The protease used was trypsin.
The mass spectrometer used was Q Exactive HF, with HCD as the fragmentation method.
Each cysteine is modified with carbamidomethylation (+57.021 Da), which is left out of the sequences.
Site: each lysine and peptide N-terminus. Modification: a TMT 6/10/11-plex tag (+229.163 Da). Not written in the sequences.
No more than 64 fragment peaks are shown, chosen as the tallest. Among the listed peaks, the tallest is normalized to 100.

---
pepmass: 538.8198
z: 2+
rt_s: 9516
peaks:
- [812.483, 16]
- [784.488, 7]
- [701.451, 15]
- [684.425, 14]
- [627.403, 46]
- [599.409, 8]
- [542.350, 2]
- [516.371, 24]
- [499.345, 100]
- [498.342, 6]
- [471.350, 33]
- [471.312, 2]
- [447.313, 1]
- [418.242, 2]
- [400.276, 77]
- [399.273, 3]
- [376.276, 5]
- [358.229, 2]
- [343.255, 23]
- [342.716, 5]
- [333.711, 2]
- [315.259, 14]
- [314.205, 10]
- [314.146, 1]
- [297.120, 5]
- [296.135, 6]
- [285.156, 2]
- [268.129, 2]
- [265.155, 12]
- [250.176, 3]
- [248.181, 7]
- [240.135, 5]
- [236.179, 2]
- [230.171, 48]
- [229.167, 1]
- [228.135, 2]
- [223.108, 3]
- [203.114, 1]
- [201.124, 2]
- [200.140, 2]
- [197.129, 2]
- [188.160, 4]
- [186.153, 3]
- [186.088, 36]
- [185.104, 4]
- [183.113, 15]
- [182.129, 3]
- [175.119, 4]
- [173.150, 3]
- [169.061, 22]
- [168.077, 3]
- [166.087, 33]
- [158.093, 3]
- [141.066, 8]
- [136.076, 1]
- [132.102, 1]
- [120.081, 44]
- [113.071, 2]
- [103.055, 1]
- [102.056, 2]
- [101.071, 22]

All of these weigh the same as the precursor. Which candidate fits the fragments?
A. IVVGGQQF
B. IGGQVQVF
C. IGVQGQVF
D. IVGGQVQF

C: IGVQGQVF. Ion types: b and y; matched: 2 for A, 6 for B, 8 for C and 4 for D.

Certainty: 99%
Peak identities:
imm. Q 101.071
imm. F 120.081
int QG-CO 158.093
y1 166.087
int QG 186.088
int VQ-CO 200.140
int VQ 228.135
whole tag 230.171
y2 265.155
int GVQ 285.156
int QGQ 314.146
a1 315.259
b1 343.255
b2 400.276
a3 471.350
b3 499.345
a4 599.409
b4 627.403
b5 684.425
a6 784.488
b6 812.483